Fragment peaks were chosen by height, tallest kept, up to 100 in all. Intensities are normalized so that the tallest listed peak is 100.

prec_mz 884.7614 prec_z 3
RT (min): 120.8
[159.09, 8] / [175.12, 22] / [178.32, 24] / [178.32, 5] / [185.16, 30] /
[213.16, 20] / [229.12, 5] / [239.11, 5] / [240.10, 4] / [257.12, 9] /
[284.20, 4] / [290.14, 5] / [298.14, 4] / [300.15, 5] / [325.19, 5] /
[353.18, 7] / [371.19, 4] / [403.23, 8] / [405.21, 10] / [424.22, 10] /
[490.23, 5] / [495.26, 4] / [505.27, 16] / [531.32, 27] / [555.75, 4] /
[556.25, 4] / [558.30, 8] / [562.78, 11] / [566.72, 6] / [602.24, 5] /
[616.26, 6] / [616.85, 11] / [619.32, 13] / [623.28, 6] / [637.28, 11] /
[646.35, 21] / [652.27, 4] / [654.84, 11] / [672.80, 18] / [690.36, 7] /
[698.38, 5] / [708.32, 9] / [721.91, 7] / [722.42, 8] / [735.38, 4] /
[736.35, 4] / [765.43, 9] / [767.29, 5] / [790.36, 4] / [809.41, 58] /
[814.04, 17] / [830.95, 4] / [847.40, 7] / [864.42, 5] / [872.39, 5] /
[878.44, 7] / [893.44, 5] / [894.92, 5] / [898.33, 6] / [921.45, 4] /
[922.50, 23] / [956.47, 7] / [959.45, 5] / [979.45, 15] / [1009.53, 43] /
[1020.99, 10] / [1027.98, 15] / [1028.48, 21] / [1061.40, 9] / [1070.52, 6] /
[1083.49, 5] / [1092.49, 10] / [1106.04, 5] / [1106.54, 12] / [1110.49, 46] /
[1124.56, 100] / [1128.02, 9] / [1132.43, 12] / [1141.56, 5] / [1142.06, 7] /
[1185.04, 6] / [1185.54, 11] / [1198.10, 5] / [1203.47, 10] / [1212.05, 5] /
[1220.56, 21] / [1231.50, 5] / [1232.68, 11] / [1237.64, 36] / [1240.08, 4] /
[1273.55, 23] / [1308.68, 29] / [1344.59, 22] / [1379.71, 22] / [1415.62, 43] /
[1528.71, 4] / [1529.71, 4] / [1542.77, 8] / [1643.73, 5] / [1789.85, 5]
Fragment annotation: [(175.12, "y1"), (290.14, "y2"), (403.23, "y3"), (531.32, "y4"), (646.35, "y5"), (809.41, "y6"), (405.21, "y6^2"), (922.50, "y7"), (1009.53, "y8"), (505.27, "y8^2"), (1124.56, "y9"), (562.78, "y9^2"), (1237.64, "y10"), (619.32, "y10^2"), (1308.68, "y11"), (654.84, "y11^2"), (1379.71, "y12"), (690.36, "y12^2"), (1542.77, "y13"), (894.92, "y15^2"), (959.45, "y16^2"), (1027.98, "y17^2"), (1092.49, "y18^2"), (1128.02, "y19^2"), (1185.04, "y20^2"), (790.36, "y20^3"), (1220.56, "y21^2"), (814.04, "y21^3"), (213.16, "b2"), (284.20, "b3"), (735.38, "b7"), (864.42, "b8"), (979.45, "b9"), (490.23, "b9^2"), (1110.49, "b10"), (555.75, "b10^2"), (1273.55, "b11"), (637.28, "b11^2"), (1344.59, "b12"), (672.80, "b12^2"), (1415.62, "b13"), (708.32, "b13^2"), (1528.71, "b14"), (1643.73, "b15"), (1106.54, "y9-H2O"), (1083.49, "y18-H2O^2"), (1212.05, "y21-NH3^2"), (847.40, "b8-NH3"), (185.16, "a2"), (229.12, "ID internal"), (257.12, "ANA internal"), (300.15, "AID internal"), (371.19, "AAID internal"), (556.25, "b10^2 13C"), (1028.48, "y17^2 13C"), (1185.54, "y20^2 13C"), (1529.71, "b14 13C")]
Sequence: LVANAEHEDMYAAIDSLYDKLDR
Estimated probability: 0.99
Formula: C115H178N30O40S
Error: +3.3 ppm
Intensity explained: 76%
Bonds covered: 21 of 22
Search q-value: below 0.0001
Order not fixed by the main ion series: L1-V2

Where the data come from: Recorded for this sample: organism: Homo sapiens; method: Orbitrap Fusion Lumos, trypsin digest, EThcD. Digested with trypsin. Fragmentation method: HCD.